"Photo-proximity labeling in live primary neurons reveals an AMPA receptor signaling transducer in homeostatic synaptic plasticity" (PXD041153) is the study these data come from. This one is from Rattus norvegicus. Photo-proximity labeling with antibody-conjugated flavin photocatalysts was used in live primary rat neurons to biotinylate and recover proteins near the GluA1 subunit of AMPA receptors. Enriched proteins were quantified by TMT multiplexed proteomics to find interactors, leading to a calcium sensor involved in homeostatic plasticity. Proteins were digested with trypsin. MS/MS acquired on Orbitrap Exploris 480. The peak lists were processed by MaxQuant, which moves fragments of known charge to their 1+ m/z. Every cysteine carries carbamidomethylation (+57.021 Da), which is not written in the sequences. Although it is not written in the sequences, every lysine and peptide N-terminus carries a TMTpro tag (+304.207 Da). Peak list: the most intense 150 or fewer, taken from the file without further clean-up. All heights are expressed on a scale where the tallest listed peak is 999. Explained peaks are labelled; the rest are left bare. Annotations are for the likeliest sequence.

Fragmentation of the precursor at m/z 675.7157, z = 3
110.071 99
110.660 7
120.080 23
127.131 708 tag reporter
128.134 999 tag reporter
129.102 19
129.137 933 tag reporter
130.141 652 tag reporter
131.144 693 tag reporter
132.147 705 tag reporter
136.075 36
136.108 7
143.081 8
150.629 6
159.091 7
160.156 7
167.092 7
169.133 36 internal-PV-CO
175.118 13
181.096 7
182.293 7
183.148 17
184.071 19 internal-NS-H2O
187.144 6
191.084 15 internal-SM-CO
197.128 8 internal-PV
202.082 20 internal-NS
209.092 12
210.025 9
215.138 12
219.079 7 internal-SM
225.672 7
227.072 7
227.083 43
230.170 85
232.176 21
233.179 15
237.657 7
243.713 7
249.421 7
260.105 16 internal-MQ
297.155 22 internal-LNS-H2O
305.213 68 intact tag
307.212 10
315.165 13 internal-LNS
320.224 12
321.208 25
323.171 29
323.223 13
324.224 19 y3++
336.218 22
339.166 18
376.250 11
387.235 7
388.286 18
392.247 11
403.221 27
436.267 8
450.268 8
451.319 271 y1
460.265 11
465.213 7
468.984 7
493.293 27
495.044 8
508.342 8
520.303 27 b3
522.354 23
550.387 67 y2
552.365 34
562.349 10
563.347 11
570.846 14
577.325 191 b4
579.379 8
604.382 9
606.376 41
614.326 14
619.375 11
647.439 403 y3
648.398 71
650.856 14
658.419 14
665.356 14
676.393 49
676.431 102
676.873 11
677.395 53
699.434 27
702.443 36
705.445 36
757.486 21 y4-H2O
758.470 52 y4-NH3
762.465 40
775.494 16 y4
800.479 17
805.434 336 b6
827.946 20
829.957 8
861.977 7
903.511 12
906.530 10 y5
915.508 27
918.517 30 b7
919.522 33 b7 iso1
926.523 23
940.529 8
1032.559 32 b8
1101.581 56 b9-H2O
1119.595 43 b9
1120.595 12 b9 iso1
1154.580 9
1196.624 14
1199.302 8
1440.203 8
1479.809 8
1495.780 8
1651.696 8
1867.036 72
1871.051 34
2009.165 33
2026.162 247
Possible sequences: {"GSAGVELNSMQPVK": 0.99}
Calculated mass: 2024.1222 Da
Precursor error: +1.5 ppm
Explained intensity: 76%
Taxon: Rattus norvegicus
Precursor neutral mass: 2024.125 Da